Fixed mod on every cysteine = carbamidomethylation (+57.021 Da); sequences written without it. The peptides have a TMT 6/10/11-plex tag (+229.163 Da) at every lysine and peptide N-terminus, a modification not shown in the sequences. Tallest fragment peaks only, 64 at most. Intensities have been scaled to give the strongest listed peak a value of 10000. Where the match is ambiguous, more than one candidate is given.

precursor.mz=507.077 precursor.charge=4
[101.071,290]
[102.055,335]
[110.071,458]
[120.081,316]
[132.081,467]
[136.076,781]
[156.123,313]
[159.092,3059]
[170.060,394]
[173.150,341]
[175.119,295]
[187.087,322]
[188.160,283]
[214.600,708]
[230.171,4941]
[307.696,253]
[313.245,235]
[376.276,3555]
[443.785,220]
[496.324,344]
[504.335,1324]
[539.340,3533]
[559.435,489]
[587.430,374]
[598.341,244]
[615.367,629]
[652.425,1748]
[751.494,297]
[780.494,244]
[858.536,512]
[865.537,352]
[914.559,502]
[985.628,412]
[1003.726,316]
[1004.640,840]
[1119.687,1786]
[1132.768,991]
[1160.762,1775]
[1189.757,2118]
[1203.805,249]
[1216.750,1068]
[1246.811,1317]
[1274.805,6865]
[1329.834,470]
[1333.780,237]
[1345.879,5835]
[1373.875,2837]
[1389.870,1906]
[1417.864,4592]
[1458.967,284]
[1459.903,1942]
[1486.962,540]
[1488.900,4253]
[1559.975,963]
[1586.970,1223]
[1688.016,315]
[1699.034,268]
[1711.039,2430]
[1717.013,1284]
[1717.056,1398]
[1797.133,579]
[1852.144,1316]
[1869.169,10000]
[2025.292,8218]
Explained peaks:
ion	m/z
y1 +K	376.276
y2 +Y	539.340
y3 +L	652.425
y4 +V	751.494
y5 +N	865.537
b1 +K	587.430
b4 +SKE	1160.762
b5 +N	1274.805
b6 +V	1373.875
b7 +L	1486.962
b7 3+	496.324
a1	559.435
a3	1003.726
a4	1132.768
a5	1246.811
a6	1345.879
a7	1458.967
p	2025.292
imm. E	102.055
imm. Y	136.076
tag ion	230.171
Peptide candidates:
* KSKENVLYK (high)
PTMs: only the fixed ones
Molecular formula: C82[13C]16H165N17[15N]4O23
Share of listed intensity explained: 47%
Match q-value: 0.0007
Protein: 26S proteasome regulatory subunit 4 (PSMC1, P62191)
Protein positions: 421-429
Species: Homo sapiens

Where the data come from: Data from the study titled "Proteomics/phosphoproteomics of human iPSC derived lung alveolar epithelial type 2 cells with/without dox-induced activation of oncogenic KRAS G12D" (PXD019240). Sample organism: Homo sapiens. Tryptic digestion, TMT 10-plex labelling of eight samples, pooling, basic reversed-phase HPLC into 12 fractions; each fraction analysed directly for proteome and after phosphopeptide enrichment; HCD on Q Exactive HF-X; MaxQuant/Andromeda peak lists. Recorded for this sample: strain: iPSC line with NKX2-1 GFP and SFTPC tdTomato reporters; material: iPSC-derived alveolar epithelial type 2 cells; genotype: doxycycline-inducible KRAS G12D in AAVS1; extract: whole proteome; tmt mix: doxycycline vs vehicle. The digestion used trypsin. The instrument was Q Exactive HF-X. The peak lists were processed by MaxQuant, which moves fragments of known charge to their 1+ m/z.